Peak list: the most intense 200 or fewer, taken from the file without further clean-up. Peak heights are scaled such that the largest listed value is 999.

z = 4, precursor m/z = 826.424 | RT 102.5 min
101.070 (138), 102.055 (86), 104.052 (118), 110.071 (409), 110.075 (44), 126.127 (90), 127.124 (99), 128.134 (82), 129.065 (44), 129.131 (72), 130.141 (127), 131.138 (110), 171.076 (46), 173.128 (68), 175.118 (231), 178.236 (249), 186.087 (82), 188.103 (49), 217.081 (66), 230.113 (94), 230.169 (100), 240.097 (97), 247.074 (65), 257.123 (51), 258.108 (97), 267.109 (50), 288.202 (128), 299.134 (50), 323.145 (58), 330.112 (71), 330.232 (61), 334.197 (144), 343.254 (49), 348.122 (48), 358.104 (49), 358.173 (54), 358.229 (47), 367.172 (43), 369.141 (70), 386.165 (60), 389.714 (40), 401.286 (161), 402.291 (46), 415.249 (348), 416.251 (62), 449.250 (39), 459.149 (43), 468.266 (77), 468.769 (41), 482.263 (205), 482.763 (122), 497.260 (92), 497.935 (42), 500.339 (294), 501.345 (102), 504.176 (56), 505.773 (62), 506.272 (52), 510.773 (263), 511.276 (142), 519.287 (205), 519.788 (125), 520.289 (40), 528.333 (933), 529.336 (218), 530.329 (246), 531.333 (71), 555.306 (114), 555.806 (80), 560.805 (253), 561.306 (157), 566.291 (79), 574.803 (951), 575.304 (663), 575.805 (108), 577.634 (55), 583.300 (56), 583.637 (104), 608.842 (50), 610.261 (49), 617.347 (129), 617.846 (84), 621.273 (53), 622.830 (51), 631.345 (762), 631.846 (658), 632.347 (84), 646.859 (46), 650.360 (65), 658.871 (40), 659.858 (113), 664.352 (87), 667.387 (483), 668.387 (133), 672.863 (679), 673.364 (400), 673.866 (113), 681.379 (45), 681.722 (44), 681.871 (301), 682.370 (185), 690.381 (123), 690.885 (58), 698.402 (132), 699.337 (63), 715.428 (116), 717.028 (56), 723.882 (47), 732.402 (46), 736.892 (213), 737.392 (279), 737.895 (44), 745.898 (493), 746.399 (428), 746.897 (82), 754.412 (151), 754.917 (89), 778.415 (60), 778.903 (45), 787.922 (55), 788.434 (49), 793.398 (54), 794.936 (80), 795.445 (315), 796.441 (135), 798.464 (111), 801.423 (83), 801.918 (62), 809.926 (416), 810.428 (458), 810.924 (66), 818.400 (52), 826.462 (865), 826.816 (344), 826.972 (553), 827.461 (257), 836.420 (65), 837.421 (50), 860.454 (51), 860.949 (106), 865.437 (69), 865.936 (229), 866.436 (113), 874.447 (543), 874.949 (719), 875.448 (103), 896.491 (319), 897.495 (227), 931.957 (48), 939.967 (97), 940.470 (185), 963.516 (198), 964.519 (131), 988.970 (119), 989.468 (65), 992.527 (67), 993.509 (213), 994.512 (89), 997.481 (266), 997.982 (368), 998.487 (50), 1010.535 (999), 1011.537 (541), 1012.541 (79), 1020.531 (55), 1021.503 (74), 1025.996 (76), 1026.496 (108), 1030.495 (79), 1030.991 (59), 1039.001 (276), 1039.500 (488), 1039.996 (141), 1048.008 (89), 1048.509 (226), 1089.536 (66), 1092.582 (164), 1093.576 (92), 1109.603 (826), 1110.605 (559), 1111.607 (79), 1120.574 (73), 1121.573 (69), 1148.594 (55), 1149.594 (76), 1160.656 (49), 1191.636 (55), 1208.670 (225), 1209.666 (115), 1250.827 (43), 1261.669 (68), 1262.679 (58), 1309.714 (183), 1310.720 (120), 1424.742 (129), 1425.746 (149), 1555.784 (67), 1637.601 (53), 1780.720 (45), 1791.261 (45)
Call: [TMT6plex]-GAGIP[Oxidation]GQHGQITQQEMDTVVNTQHEILR
Reliability: 0.98
Also possible: nothing close
Matched intensity: 78%
Cleavages seen: 24 of 27
Neutral mass: 3301.667 Da
Order taken from the database: G1-A2, P5-G6, Q7-H8
Interpreted peaks: 1010.535: y8; 574.803: b10²⁺; 528.333: b4; 1109.603: y9; 631.345: b11²⁺; 874.949: b15²⁺ iso1; 672.863: b12-H2O²⁺; 575.304: b10²⁺ iso1; 631.846: b11²⁺ iso1; 1110.605: y9 iso1; 874.447: b15²⁺; 1011.537: y8 iso1; 745.898: b13²⁺; 1039.500: b18-NH3²⁺; 667.387: y5; 810.428: b14²⁺ iso1; 746.399: b13²⁺ iso1; 809.926: b14²⁺; 110.071: imm(H); 673.364: b12-H2O²⁺ iso1; 997.982: b17²⁺ iso1; 415.249: b3; 896.491: y7; 795.445: y6; 681.871: b12²⁺; 500.339: a4; 737.392: b13-H2O²⁺ iso1; 1039.001: b18-H2O²⁺; 997.481: b17²⁺; 510.773: b9²⁺; 530.329: y4; 175.118: y1; 865.936: b15-NH3²⁺; 897.495: y7 iso1; 1208.670: y10; 529.336: b4 iso1; 736.892: b13-H2O²⁺; 993.509: y8-NH3; 482.263: b8²⁺; 963.516: b8; 940.470: b16²⁺ iso1; 682.370: b12²⁺ iso1; 1309.714: y11; 1092.582: y9-NH3; 401.286: y3; 1425.746: y12 iso1; 334.197: y5²⁺; 511.276: b9²⁺ iso1; 1039.996: b18-NH3²⁺ iso1; 101.070: imm(Q); 796.441: y6 iso1; 668.387: y5 iso1; 698.402: b6; 964.519: b8 iso1; 1424.742: y12; 288.202: y2; 130.141: tag reporter; 482.763: b8²⁺ iso1; 1310.720: y11 iso1; 988.970: b17-NH3²⁺; 104.052: imm(M); 1209.666: y10 iso1; 555.306: y9²⁺; 673.866: b12-H2O²⁺ iso2; 866.436: b15-NH3²⁺ iso1; 131.138: tag reporter; 575.805: b10²⁺ iso2; 875.448: b15²⁺ iso2; 501.345: a4 iso1; 230.169: intact tag; 127.124: tag reporter; 939.967: b16²⁺; 258.108: int QE; 240.097: int QE-H2O; 230.113: int TQ; 497.260: y8-NH3²⁺; 1093.576: y9-NH3 iso1; 126.127: tag reporter; 1048.008: b18²⁺; 994.512: y8-NH3 iso1; 102.055: imm(E); 632.347: b11²⁺ iso2; 128.134: tag reporter; 746.897: b13²⁺ iso2; 186.087: int GQ; 555.806: y9²⁺ iso1; 566.291: b10-NH3²⁺; 1012.541: y8 iso2; 1111.607: y9 iso2; 1149.594: b10 iso1; 1021.503: y17²⁺; 129.131: tag reporter; 330.112: int MDT-H2O; 531.333: y4 iso1; 865.437: b15-H2O²⁺; 992.527: y8-H2O; 1555.784: y13; 810.924: b14²⁺ iso2; 217.081: int DT; 989.468: b17-NH3²⁺ iso1; 247.074: int MD; 650.360: y5-NH3; 505.773: y8²⁺; 416.251: b3 iso1; 330.232: a2; 778.415: y6-NH3; 386.165: int QQE; 323.145: int GQH; 504.176: int QEMD; 1191.636: y10-NH3; 1148.594: b10; 1020.531: b9; 358.173: int TQQ; 621.273: int P[Oxidation]GQHGQ; 506.272: y8²⁺ iso1; 622.830: b11-NH3²⁺; 257.123: int QQ; 299.134: int P[Oxidation]GQ; 267.109: int HE; 998.487: b17²⁺ iso2; 348.122: int MDT; 358.229: b2; 402.291: y3 iso1; 171.076: int P[Oxidation]G; 737.895: b13-H2O²⁺ iso2; 129.065: int AG; 367.172: int TQH; 389.714: y6-NH3²⁺

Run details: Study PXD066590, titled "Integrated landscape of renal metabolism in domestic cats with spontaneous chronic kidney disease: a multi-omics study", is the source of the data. Source organism: Felis catus. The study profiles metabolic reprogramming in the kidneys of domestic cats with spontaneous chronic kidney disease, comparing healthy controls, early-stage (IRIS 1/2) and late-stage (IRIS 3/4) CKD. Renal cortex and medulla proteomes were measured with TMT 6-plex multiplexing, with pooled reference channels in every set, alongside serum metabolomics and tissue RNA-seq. Recorded for this sample: material: kidney cortex. The digestion used trypsin. Mass spectrometer: Orbitrap Fusion Lumos.